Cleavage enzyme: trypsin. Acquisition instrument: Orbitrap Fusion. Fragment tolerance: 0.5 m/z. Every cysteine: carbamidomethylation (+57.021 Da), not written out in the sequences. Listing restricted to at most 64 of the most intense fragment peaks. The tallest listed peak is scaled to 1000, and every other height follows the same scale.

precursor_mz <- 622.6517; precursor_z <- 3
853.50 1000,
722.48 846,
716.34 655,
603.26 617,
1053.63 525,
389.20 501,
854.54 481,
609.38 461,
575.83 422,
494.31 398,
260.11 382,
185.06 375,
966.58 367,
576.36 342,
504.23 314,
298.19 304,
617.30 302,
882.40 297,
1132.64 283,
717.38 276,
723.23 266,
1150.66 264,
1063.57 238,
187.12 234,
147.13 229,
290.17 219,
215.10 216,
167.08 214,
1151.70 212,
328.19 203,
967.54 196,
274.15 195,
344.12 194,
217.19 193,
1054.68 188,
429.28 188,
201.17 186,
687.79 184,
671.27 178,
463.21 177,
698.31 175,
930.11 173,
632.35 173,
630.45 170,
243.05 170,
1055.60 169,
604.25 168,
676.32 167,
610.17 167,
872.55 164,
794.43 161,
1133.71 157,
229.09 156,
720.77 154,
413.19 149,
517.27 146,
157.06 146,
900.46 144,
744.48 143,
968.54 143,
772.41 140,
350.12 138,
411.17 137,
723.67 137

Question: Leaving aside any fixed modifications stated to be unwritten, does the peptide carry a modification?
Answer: None.

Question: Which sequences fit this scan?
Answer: VCEVDIPSLMLDYALK
Est. probability: 0.98
Close rivals: none found

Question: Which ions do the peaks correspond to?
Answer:
y(1)+: 147.13
b(2)+: 260.11
b(3)+: 389.20
y(4)+: 494.31
y(10)++: 575.83
b(5)+: 603.26
b(5)+ M+1: 604.25
y(5)+: 609.38
y(11)++: 632.35
b(6)-H2O+: 698.31
b(6)+: 716.34
b(6)+ M+1: 717.38
y(6)+: 722.48
y(7)+: 853.50
y(7)+ M+1: 854.54
b(8)-H2O+: 882.40
b(8)+: 900.46
y(8)+: 966.58
y(8)+ M+1: 967.54
y(9)+: 1053.63
y(9)+ M+1: 1054.68
y(10)-H2O+: 1132.64
y(10)-H2O+ M+1: 1133.71
y(10)+: 1150.66
y(10)+ M+1: 1151.70

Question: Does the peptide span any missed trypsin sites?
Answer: No missed cleavages.

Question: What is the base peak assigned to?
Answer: m/z 853.50 is labelled y(7)+, which refers to the last 7 residues (MLDYALK), charge 1+.

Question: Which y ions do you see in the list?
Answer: y1, y4, y5, y6, y7, y8, y9, y10 and y11.

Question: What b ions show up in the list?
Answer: b2, b3, b5, b6 and b8.